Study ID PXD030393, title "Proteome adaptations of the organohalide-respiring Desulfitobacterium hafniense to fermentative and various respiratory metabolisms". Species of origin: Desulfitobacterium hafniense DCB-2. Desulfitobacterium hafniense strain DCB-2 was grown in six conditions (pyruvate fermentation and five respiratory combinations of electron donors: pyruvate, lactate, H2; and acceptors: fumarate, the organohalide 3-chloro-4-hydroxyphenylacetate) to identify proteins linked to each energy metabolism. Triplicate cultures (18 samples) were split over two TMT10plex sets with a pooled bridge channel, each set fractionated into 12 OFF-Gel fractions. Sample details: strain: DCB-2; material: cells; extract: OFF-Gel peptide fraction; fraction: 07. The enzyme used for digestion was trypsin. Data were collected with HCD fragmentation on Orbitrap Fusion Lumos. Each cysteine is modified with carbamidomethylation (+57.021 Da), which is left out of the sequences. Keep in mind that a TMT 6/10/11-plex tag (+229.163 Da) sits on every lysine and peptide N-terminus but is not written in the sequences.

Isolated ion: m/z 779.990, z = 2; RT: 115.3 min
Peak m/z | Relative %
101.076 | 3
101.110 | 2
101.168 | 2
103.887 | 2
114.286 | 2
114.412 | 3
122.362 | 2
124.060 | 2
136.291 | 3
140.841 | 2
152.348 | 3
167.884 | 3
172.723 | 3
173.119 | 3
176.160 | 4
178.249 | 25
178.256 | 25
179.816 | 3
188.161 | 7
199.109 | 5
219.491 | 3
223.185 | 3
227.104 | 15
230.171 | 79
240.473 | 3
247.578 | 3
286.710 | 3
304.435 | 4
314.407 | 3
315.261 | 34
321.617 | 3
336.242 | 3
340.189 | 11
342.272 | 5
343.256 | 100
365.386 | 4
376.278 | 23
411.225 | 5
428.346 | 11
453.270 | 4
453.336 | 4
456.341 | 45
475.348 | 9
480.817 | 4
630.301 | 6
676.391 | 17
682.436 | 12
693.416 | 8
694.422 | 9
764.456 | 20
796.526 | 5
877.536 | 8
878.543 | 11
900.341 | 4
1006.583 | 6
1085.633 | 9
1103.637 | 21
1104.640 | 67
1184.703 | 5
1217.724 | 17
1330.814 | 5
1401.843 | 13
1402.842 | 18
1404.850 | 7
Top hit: LLPEIAW[+31.9898]VK, fairly confident, 90%
Molecular formula: C69[13C]8H125N13[15N]2O18 | Theoretical neutral mass: 1557.9536 Da | Explained intensity: 59% | Bond coverage: 8 of 8 | Protein: 4-diphosphocytidyl-2-C-methyl-D-erythritol kinase (ispE, B8FY51) | Residues: 224-232 | Species: Desulfitobacterium hafniense | Residues the ladder does not order: none
Peak annotations:
  343.256 b1
  230.171 cleaved tag
  456.341 b2
  315.261 a1
  376.278 y1
  1103.637 y7
  764.456 y4
  676.391 y3-17
  227.104 internal PE
  682.436 b4
  428.346 a2
  340.189 internal LPE
  1085.633 y7-18
  475.348 y2
  693.416 y3
  877.536 y5
  1006.583 y6
  199.109 internal PE-28
  411.225 internal PEIA
  453.270 internal LPEI